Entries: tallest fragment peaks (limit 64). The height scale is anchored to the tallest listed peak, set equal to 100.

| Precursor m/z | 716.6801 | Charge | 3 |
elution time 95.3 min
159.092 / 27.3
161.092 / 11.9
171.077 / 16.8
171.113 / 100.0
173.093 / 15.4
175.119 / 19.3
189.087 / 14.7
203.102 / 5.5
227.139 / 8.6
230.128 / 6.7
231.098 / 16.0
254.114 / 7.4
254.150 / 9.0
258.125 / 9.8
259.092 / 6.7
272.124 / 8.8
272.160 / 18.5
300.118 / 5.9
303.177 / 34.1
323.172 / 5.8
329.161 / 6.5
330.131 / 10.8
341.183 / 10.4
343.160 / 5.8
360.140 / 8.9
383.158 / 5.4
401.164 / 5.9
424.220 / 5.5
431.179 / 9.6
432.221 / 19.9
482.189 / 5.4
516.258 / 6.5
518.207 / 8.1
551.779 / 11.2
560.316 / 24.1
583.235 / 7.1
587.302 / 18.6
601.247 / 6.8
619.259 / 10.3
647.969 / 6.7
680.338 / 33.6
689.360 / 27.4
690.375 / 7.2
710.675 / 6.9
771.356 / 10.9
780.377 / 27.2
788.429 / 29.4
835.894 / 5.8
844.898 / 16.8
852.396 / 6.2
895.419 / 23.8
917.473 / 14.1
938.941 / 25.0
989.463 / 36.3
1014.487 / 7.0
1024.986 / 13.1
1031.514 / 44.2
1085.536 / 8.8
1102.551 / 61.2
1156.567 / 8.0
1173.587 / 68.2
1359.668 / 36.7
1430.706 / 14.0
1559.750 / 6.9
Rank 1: VATSTEEAWAANEVEKEQR
Match confidence: almost certain
Elemental formula: C90H142N26O35
Theoretical neutral mass: 2147.0131 Da
Precursor error: +2.5 ppm
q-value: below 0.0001
Neutral mass: 2147.018 Da
Order not shown by the fragments: none
Annotation:
159.092 / 27.3 (imm(W))
161.092 / 11.9 (int TS-CO)
171.077 / 16.8 (int TS-H2O)
171.113 / 100.0 (b2)
173.093 / 15.4 (int AT)
175.119 / 19.3 (y1)
189.087 / 14.7 (int TS)
203.102 / 5.5 (int TE-CO)
227.139 / 8.6 (?)
230.128 / 6.7 (int AW-CO)
231.098 / 16.0 (int TE)
254.114 / 7.4 (?)
254.150 / 9.0 (b3-H2O)
258.125 / 9.8 (int AW)
259.092 / 6.7 (int EE)
272.124 / 8.8 (?)
272.160 / 18.5 (b3)
300.118 / 5.9 (?)
303.177 / 34.1 (y2)
323.172 / 5.8 (?)
329.161 / 6.5 (int AWA)
330.131 / 10.8 (int EEA)
341.183 / 10.4 (b4-H2O)
343.160 / 5.8 (int NEV)
360.140 / 8.9 (int TEE)
383.158 / 5.4 (?)
401.164 / 5.9 (?)
424.220 / 5.5 (?)
431.179 / 9.6 (int TEEA)
432.221 / 19.9 (y3)
482.189 / 5.4 (?)
516.258 / 6.5 (y8++)
518.207 / 8.1 (?)
551.779 / 11.2 (y9++)
560.316 / 24.1 (y4)
583.235 / 7.1 (?)
587.302 / 18.6 (y10++)
601.247 / 6.8 (?)
619.259 / 10.3 (?)
647.969 / 6.7 (?)
680.338 / 33.6 (y11++)
689.360 / 27.4 (y5)
690.375 / 7.2 (?)
710.675 / 6.9 (precursor-H2O+++)
771.356 / 10.9 (b8-H2O)
780.377 / 27.2 (y13++)
788.429 / 29.4 (y6)
835.894 / 5.8 (y14-H2O++)
844.898 / 16.8 (y14++)
852.396 / 6.2 (?)
895.419 / 23.8 (y15++)
917.473 / 14.1 (y7)
938.941 / 25.0 (y16++)
989.463 / 36.3 (y17++)
1014.487 / 7.0 (y8-NH3)
1024.986 / 13.1 (y18++)
1031.514 / 44.2 (y8)
1085.536 / 8.8 (?)
1102.551 / 61.2 (y9)
1156.567 / 8.0 (y10-NH3)
1173.587 / 68.2 (y10)
1359.668 / 36.7 (y11)
1430.706 / 14.0 (y12)
1559.750 / 6.9 (y13)

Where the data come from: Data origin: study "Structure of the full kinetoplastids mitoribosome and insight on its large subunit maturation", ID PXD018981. Organisms in this study: Leishmania tarentolae and Trypanosoma cruzi cruzi. Protein cleavage by trypsin. For these measurements the instrument was Q Exactive and fragmentation was done by HCD.